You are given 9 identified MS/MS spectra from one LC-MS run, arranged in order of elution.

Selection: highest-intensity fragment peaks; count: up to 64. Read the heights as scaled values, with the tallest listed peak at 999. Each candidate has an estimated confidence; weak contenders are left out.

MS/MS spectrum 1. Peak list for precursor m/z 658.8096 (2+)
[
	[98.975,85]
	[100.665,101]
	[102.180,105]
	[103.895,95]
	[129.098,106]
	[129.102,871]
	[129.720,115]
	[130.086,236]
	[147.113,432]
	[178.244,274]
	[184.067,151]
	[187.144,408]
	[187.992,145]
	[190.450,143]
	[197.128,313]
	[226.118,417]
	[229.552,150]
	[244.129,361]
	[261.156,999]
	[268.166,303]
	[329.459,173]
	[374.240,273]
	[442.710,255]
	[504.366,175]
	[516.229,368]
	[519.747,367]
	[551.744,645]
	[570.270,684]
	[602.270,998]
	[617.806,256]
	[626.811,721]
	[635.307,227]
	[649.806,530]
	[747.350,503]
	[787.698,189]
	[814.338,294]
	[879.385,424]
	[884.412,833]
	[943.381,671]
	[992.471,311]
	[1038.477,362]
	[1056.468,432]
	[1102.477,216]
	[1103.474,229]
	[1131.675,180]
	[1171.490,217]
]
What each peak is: 147.113 -> y1 | 261.156 -> y2 | 374.240 -> y3 | 747.350 -> y6 | 884.412 -> y7 | 442.710 -> y7²⁺ | 516.229 -> y8²⁺ | 1102.477 -> y9 | 551.744 -> y9²⁺ | 602.270 -> y10²⁺ | 570.270 -> b5 | 814.338 -> b7 | 943.381 -> b8 | 1056.468 -> b9 | 129.102 -> y1-H2O | 130.086 -> y1-NH3 | 244.129 -> y2-NH3 | 519.747 -> y9-CH4SO²⁺ | 197.128 -> b2-H2O | 268.166 -> b3-H2O | 879.385 -> b8-CH4SO | 992.471 -> b9-CH4SO | 187.144 -> a2 | 626.811 -> p-CH4SO²⁺ | 649.806 -> p-H2O²⁺ | 1103.474 -> y9 M+1
ID: ITAM[+15.9949]HEDEINK [high]
Precursor mass error: -2.4 ppm | Residues whose order the peaks leave open: E6-D7

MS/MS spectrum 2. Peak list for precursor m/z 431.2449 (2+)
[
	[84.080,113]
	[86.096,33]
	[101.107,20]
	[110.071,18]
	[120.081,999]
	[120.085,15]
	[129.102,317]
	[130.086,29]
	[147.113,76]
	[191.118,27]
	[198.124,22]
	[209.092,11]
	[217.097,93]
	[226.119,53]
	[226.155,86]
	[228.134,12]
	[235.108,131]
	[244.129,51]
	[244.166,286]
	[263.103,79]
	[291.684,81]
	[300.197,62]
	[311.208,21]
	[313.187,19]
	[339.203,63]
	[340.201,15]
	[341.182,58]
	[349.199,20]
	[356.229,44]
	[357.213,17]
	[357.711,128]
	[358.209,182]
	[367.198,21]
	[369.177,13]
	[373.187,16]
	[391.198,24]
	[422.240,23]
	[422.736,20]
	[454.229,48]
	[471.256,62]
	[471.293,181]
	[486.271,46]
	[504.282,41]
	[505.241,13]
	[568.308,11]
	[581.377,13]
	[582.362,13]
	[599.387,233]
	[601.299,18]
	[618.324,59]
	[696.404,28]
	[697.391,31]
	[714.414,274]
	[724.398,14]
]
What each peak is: 147.113 -> y1 | 244.166 -> y2 | 358.209 -> y3 | 471.293 -> y4 | 599.387 -> y5 | 300.197 -> y5²⁺ | 714.414 -> y6 | 357.711 -> y6²⁺ | 263.103 -> b2 | 391.198 -> b3 | 504.282 -> b4 | 618.324 -> b5 | 129.102 -> y1-H2O | 130.086 -> y1-NH3 | 226.155 -> y2-H2O | 340.201 -> y3-H2O | 341.182 -> y3-NH3 | 582.362 -> y5-NH3 | 291.684 -> y5-NH3²⁺ | 696.404 -> y6-H2O | 697.391 -> y6-NH3 | 349.199 -> y6-NH3²⁺ | 373.187 -> b3-H2O | 486.271 -> b4-H2O | 244.129 -> b4-NH3²⁺ | 601.299 -> b5-NH3 | 235.108 -> a2 | 422.240 -> p-H2O²⁺ | 422.736 -> p-NH3²⁺ | 228.134 -> int. IN | 356.229 -> int. KIN | 357.213 -> int. DKI | 471.256 -> int. DKIN | 84.080 -> immonium K-NH3 | 86.096 -> immonium L/I | 101.107 -> immonium K | 120.081 -> immonium F
ID: FDKINPK [high]
Precursor mass error: -0.4 ppm | Residues whose order the peaks leave open: none

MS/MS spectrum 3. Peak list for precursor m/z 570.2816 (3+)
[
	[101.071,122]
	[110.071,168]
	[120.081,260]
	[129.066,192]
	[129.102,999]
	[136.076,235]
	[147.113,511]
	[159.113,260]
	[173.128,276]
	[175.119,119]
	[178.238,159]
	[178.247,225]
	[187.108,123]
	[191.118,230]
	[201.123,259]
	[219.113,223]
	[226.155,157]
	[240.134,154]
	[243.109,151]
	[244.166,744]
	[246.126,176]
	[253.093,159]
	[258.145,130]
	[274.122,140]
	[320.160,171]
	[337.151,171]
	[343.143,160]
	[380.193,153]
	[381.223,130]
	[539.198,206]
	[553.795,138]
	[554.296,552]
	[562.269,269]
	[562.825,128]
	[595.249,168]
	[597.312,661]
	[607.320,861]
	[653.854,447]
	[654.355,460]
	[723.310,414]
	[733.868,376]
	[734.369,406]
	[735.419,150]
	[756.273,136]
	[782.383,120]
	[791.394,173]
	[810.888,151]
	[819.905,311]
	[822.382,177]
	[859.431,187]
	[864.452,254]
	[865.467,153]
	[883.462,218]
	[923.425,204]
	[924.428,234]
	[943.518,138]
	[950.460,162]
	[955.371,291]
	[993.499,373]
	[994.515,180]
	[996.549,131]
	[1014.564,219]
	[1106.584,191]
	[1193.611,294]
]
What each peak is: 147.113 -> y1 | 244.166 -> y2 | 381.223 -> y3 | 191.118 -> y3²⁺ | 607.320 -> y5 | 735.419 -> y6 | 864.452 -> y7 | 993.499 -> y8 | 1106.584 -> y9 | 553.795 -> y9²⁺ | 1193.611 -> y10 | 597.312 -> y10²⁺ | 653.854 -> y11²⁺ | 733.868 -> y12²⁺ | 129.066 -> b2 | 243.109 -> b3 | 129.102 -> y1-H2O | 226.155 -> y2-H2O | 782.383 -> y13-NH3²⁺ | 810.888 -> y14-NH3²⁺ | 101.071 -> a2 | 110.071 -> immonium H | 654.355 -> y11²⁺ M+1 | 734.369 -> y12²⁺ M+1
ID: AGNC[+57.0215]LSIEEKPEHPK [high]
Precursor mass error: -1.2 ppm | Residues whose order the peaks leave open: A1-G2, P11-E12
Further peaks fit a co-eluting peptide: FATVQM[+15.9949]EGSR, 2+, precursor 571.27. Ions: 175.119 -> y1 | 219.113 -> b2 | 320.160 -> b3 | 595.249 -> y5 | 723.310 -> y6 | 822.382 -> y7 | 923.425 -> y8

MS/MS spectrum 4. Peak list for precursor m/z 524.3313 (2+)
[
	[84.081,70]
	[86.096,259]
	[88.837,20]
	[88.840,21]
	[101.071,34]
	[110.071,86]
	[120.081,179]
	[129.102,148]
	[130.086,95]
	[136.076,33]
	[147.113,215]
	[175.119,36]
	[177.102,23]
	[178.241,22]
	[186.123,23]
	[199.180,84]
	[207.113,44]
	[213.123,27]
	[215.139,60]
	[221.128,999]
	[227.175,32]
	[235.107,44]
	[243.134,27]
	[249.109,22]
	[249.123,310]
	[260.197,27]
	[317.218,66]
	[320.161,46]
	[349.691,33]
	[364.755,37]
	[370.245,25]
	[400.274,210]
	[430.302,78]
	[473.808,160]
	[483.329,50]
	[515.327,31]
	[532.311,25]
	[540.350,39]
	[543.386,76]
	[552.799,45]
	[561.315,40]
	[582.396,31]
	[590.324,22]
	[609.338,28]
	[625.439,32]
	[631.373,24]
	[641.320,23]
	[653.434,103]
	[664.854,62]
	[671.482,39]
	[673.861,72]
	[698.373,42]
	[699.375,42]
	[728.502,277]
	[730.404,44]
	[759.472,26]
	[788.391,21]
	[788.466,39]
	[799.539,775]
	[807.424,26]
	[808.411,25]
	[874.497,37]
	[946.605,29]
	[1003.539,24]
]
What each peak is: 147.113 -> y1 | 260.197 -> y2 | 317.218 -> y3 | 430.302 -> y4 | 543.386 -> y5 | 671.482 -> y6 | 728.502 -> y7 | 364.755 -> y7²⁺ | 799.539 -> y8 | 400.274 -> y8²⁺ | 946.605 -> y9 | 473.808 -> y9²⁺ | 249.123 -> b2 | 320.161 -> b3 | 788.466 -> b8 | 129.102 -> y1-H2O | 130.086 -> y1-NH3 | 221.128 -> a2 | 515.327 -> p-H2O²⁺ | 186.123 -> int. GK | 370.245 -> int. AGKL | 84.081 -> immonium K-NH3 | 86.096 -> immonium L/I | 120.081 -> immonium F
ID: TFAGKLLGIK [high]
Precursor mass error: -0.7 ppm | Residues whose order the peaks leave open: none
Further peaks fit a co-eluting peptide: LLELTEDKVSQGIK, 3+, precursor 524.97. Ions: 227.175 -> b2 | 532.311 -> y5 | 631.373 -> y6 | 759.472 -> y7 | 874.497 -> y8 | 1003.539 -> y9

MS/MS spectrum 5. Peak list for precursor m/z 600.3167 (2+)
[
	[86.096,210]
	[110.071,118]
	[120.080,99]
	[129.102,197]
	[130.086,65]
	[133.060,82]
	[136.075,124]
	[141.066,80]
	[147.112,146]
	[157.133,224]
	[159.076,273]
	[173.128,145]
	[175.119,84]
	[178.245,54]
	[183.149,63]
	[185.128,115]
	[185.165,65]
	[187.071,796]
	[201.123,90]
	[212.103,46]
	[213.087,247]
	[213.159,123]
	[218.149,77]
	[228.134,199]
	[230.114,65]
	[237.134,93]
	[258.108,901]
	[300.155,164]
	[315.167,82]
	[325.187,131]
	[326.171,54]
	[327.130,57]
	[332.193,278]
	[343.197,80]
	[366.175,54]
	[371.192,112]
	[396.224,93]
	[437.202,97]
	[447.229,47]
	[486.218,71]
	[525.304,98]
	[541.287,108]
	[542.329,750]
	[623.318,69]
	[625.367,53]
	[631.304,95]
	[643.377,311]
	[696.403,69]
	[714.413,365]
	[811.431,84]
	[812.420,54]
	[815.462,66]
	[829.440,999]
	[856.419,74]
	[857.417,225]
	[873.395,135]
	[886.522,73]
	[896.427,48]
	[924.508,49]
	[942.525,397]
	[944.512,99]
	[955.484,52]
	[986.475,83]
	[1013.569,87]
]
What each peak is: 147.112 -> y1 | 218.149 -> y2 | 332.193 -> y3 | 542.329 -> y5 | 643.377 -> y6 | 714.413 -> y7 | 829.440 -> y8 | 942.525 -> y9 | 1013.569 -> y10 | 187.071 -> b2 | 258.108 -> b3 | 371.192 -> b4 | 486.218 -> b5 | 129.102 -> y1-H2O | 130.086 -> y1-NH3 | 201.123 -> y2-NH3 | 315.167 -> y3-NH3 | 525.304 -> y5-NH3 | 625.367 -> y6-H2O | 696.403 -> y7-H2O | 811.431 -> y8-H2O | 812.420 -> y8-NH3 | 924.508 -> y9-H2O | 159.076 -> a2 | 230.114 -> a3 | 343.197 -> a4 | 157.133 -> int. AL-CO | 185.128 -> int. AL | 228.134 -> int. IN | 300.155 -> int. ALD | 325.187 -> int. PIN | 396.224 -> int. PINA | 86.096 -> immonium L/I
ID: DAALDATPINAK [high]
Precursor mass error: -0.4 ppm | Residues whose order the peaks leave open: D1-A2, P8-I9

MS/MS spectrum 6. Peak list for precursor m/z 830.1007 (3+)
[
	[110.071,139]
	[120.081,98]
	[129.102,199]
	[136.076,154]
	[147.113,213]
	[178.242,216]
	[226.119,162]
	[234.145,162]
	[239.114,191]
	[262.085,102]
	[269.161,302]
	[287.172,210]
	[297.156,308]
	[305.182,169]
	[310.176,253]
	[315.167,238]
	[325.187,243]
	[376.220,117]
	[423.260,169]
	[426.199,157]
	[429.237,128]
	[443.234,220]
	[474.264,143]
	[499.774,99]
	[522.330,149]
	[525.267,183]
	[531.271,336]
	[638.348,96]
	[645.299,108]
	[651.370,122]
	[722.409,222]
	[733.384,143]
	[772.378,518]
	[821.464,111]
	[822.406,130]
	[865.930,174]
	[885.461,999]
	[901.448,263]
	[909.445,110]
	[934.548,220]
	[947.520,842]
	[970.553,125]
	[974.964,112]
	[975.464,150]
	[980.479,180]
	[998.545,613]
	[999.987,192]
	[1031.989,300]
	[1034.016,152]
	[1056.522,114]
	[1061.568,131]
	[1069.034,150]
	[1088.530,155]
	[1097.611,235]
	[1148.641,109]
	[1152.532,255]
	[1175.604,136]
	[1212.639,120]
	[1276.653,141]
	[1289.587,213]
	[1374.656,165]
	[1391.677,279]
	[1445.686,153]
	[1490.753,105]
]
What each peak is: 147.113 -> y1 | 310.176 -> y2 | 423.260 -> y3 | 522.330 -> y4 | 651.370 -> y5 | 722.409 -> y6 | 947.520 -> y8 | 474.264 -> y8²⁺ | 1061.568 -> y9 | 1175.604 -> y10 | 1276.653 -> y11 | 1391.677 -> y12 | 1490.753 -> y13 | 531.271 -> b4 | 772.378 -> b7 | 885.461 -> b8 | 443.234 -> b8²⁺ | 998.545 -> b9 | 499.774 -> b9²⁺ | 1097.611 -> b10 | 1212.639 -> b11 | 129.102 -> y1-H2O | 1374.656 -> y12-NH3 | 821.464 -> b8-CH4SO | 934.548 -> b9-CH4SO | 1148.641 -> b11-CH4SO | 975.464 -> b18-NH3²⁺ | 970.553 -> a9 | 226.119 -> int. PQ | 262.085 -> int. M[+15.9949]N | 297.156 -> int. PQA | 325.187 -> int. NLP | 376.220 -> int. VLY | 426.199 -> int. PQAE | 429.237 -> int. LVDT | 525.267 -> int. PQAEV | 638.348 -> int. PQAEVL | 136.076 -> immonium Y
ID: RM[+15.9949]NLPSGLLVDTNNPQAEVLYK [high]
Precursor mass error: +0.4 ppm | Residues whose order the peaks leave open: R1-L4, P5-G7, P15-Q16

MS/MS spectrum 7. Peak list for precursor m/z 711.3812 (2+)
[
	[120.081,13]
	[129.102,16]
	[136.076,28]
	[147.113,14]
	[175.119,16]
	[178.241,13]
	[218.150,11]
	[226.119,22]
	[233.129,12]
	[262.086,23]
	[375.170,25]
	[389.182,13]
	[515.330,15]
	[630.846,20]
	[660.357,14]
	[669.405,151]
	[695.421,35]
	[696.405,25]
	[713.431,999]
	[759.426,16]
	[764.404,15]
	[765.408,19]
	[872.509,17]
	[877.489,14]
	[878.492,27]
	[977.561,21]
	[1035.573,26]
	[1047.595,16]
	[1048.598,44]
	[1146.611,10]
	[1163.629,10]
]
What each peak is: 175.119 -> y1 | 764.404 -> y8 | 877.489 -> y9 | 1047.595 -> y11 | 262.086 -> b2 | 375.170 -> b3 | 120.081 -> immonium F
ID: M[+15.9949]NIAVIFAGGSGLR [fairly high]
Precursor mass error: -1.3 ppm | Residues whose order the peaks leave open: M1-N2, A4-V5, F7-L13

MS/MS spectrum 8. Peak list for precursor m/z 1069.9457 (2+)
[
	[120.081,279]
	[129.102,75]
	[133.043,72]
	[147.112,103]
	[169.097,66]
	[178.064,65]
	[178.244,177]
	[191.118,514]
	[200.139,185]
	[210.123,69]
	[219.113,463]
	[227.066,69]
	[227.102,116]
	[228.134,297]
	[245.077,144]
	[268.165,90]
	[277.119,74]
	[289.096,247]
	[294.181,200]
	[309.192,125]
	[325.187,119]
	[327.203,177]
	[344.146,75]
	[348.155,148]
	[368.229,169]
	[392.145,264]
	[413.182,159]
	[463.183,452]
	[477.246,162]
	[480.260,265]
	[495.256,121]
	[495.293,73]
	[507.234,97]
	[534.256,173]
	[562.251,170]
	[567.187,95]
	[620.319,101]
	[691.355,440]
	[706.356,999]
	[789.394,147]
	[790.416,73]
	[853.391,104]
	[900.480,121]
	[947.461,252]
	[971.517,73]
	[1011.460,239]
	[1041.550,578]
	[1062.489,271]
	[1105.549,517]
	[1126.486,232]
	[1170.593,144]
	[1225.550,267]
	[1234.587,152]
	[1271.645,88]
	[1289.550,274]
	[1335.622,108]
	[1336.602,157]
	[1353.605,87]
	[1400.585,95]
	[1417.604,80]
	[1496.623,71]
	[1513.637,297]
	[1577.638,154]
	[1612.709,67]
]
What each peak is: 147.112 -> y1 | 294.181 -> y2 | 480.260 -> y3 | 706.356 -> y5 | 853.391 -> y6 | 1011.460 -> y8 | 1126.486 -> y9 | 1289.550 -> y10 | 1417.604 -> y11 | 1577.638 -> y12 | 219.113 -> b2 | 348.155 -> b3 | 463.183 -> b4 | 562.251 -> b5 | 129.102 -> y1-H2O | 789.394 -> y6-CH4SO | 947.461 -> y8-CH4SO | 1062.489 -> y9-CH4SO | 1225.550 -> y10-CH4SO | 1353.605 -> y11-CH4SO | 1400.585 -> y11-NH3 | 1513.637 -> y12-CH4SO | 1612.709 -> y13-CH4SO | 191.118 -> a2 | 534.256 -> a5 | 344.146 -> int. EDV | 392.145 -> int. FED | 413.182 -> int. PEW | 567.187 -> int. C[+57.0215]QYD | 120.081 -> immonium F | 133.043 -> immonium C(cam)
ID: AFEDVC[+57.0215]QYDGTM[+15.9949]PEWFK [high]
Precursor mass error: +0.3 ppm | Residues whose order the peaks leave open: A1-F2, G10-T11, P13-E14

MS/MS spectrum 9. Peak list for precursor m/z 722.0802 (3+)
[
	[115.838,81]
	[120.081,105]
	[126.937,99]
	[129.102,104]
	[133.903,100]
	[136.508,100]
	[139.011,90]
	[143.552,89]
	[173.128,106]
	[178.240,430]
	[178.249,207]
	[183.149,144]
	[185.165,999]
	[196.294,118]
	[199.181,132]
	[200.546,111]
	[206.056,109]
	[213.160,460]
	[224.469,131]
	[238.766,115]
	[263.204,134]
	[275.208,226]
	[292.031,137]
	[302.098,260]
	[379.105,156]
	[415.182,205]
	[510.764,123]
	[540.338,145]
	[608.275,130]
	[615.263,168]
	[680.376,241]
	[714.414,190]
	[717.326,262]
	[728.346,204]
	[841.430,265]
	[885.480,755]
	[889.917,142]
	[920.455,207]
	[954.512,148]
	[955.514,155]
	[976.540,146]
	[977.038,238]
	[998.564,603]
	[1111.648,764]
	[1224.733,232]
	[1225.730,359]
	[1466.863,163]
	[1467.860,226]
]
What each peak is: 275.208 -> y2 | 714.414 -> y6 | 885.480 -> y8 | 998.564 -> y9 | 1111.648 -> y10 | 1224.733 -> y11 | 1466.863 -> y13 | 976.540 -> y18²⁺ | 213.160 -> b2 | 129.102 -> y1-H2O | 185.165 -> a2 | 302.098 -> int. ADD | 415.182 -> int. LADD | 977.038 -> y18²⁺ M+1 | 1467.860 -> y13 M+1
ID: VLADDIAELILIGNPDNIKK [fairly high]
Precursor mass error: +1.7 ppm | Residues whose order the peaks leave open: V1-L2, A3-A7, E8-L9, G13-N14, P15-I18

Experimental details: The sample was sourced from Prevotella intermedia ATCC 25611 = DSM 20706. Experimental condition: strain: ATCC 25611. Digestion was done with trypsin. Setup: Orbitrap Fusion Lumos, HCD.